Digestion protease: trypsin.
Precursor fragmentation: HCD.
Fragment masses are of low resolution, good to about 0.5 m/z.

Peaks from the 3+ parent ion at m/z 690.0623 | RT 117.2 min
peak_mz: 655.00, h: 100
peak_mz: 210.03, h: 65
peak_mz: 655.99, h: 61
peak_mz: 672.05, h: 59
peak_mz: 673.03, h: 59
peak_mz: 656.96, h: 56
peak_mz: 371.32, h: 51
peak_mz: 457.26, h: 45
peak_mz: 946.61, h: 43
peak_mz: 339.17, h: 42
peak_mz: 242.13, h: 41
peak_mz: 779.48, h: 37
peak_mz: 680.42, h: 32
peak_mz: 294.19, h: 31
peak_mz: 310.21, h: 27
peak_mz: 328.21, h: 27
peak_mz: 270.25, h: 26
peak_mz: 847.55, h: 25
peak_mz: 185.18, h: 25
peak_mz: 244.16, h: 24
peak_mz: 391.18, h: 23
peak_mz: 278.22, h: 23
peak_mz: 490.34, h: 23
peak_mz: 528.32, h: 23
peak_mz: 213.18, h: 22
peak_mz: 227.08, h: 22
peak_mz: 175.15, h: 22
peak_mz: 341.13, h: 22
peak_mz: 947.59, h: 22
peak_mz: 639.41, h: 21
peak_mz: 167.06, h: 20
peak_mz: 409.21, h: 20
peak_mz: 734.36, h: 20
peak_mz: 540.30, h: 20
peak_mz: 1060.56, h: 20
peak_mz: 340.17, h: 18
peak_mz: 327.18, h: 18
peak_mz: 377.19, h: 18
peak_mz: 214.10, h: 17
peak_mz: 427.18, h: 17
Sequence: [+57.0215]-VLTPETVLVLVNYIYFK [0.40] / something unlisted [0.60]
Measured neutral mass: 2067.165 Da
Annotated peaks: [(371.32, "b3"), (457.26, "y3"), (946.61, "y7"), (242.13, "a2"), (779.48, "b7-18"), (680.42, "b6-18"), (294.19, "y2"), (270.25, "b2"), (847.55, "y6"), (947.59, "y7 13C")]